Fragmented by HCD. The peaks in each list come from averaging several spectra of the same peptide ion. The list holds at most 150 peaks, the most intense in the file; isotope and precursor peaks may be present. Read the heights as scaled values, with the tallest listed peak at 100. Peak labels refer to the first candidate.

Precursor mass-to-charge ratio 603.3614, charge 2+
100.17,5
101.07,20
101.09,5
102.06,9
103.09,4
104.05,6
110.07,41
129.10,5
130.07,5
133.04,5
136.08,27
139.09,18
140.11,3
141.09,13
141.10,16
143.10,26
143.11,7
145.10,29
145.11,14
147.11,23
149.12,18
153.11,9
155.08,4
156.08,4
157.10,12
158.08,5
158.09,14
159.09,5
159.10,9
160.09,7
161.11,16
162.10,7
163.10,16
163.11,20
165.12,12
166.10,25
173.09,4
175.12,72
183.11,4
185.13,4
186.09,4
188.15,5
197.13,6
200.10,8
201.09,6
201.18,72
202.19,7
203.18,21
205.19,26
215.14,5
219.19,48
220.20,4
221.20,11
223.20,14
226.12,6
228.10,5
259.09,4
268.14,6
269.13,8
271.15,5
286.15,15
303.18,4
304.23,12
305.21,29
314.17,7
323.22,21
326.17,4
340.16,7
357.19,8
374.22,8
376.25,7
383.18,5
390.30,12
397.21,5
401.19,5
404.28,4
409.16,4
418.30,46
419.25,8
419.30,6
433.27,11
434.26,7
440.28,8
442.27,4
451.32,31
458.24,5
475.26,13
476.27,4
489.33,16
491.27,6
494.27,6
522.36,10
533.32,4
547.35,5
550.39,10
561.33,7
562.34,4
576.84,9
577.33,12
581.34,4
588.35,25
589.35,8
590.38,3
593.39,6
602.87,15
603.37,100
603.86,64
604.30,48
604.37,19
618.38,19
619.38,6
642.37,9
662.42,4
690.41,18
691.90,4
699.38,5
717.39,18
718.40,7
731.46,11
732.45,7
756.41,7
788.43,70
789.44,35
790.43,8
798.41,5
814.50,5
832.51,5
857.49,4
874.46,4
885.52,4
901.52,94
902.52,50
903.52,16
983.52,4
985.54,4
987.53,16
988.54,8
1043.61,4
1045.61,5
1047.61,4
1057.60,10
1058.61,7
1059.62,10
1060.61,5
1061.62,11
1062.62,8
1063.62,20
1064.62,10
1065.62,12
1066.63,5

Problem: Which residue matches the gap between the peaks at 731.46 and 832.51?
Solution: For a gap of 101.05, the match is threonine (T), with residue mass 101.05.

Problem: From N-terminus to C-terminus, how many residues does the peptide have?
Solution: Residues: 8.

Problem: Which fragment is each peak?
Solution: 101.07 = imm(Q), 102.06 = imm(E), 158.09 = y1-NH3, 175.12 = y1, 286.15 = y2-NH3, 303.18 = y2, 305.21 = whole tag, 314.17 = int. AEL, 357.19 = y3-NH3, 374.22 = y3, 390.30 = a1, 418.30 = b1, 419.30 = b1 13C, 458.24 = y4-NH3, 475.26 = y4, 476.27 = y4 13C, 489.33 = b2, 588.35 = y5, 589.35 = y5 13C, 590.38 = a3, 603.37 = p^2+, 603.86 = p^2+ 13C, 604.37 = p^2+ 13C2, 618.38 = b3, 619.38 = b3 13C, 699.38 = y6-H2O, 717.39 = y6, 718.40 = y6 13C, 731.46 = b4, 732.45 = b4 13C, 788.43 = y7, 789.44 = y7 13C, 790.43 = y7 13C2, 814.50 = b5-H2O, 832.51 = b5

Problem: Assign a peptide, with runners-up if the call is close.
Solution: (itraq8)-IAELTAQR (prob. 0.99)

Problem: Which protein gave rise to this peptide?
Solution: Peptidase T (pepT, P29745), residues 400 to 407.